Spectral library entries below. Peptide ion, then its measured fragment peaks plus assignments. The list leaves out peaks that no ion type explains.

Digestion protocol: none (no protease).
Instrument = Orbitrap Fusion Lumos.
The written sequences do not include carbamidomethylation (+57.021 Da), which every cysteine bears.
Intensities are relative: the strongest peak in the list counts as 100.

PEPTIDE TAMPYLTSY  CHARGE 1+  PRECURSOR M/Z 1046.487
104.05(49.8) = imm. M,
136.08(100.0) = imm. Y,
145.10(30.4) = a2,
173.09(84.7) = b2,
182.08(26.1) = y1,
251.10(19.1) = y2-H2O,
269.11(84.2) = y2,
304.13(48.9) = b3,
370.16(28.4) = y3,
383.17(12.4) = b4-H2O,
401.18(49.2) = b4,
465.23(45.8) = y4-H2O,
483.24(13.1) = y4,
536.25(14.4) = a5,
546.24(20.1) = b5-H2O,
564.25(24.4) = b5,
649.34(10.1) = a6,
659.32(14.1) = b6-H2O,
677.33(11.7) = b6,
725.35(52.0) = y6-H2O,
743.36(67.1) = y6,
874.39(9.6) = y7
Confidence in the match: 99%

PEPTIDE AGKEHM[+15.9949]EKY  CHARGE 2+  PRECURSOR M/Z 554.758
136.08(2.1) = imm. Y,
182.08(2.1) = y1,
240.13(3.5) = b3-NH3,
310.18(3.8) = y2,
368.19(2.2) = b4-H2O,
386.20(3.5) = b4,
522.26(3.5) = y4-CH4SO,
586.25(3.8) = y4,
670.30(2.3) = b6,
723.31(7.2) = y5,
735.34(4.7) = b7-CH4SO,
788.35(3.3) = y6-CH4SO,
799.34(7.9) = b7,
852.35(8.3) = y6,
863.43(15.5) = b8-CH4SO,
909.42(4.2) = b8-H2O,
927.43(32.5) = b8,
973.47(4.8) = y8-CH4SO,
980.45(5.4) = y7,
1037.47(11.2) = y8,
1108.51(100.0) = parent
Confidence in the match: 99%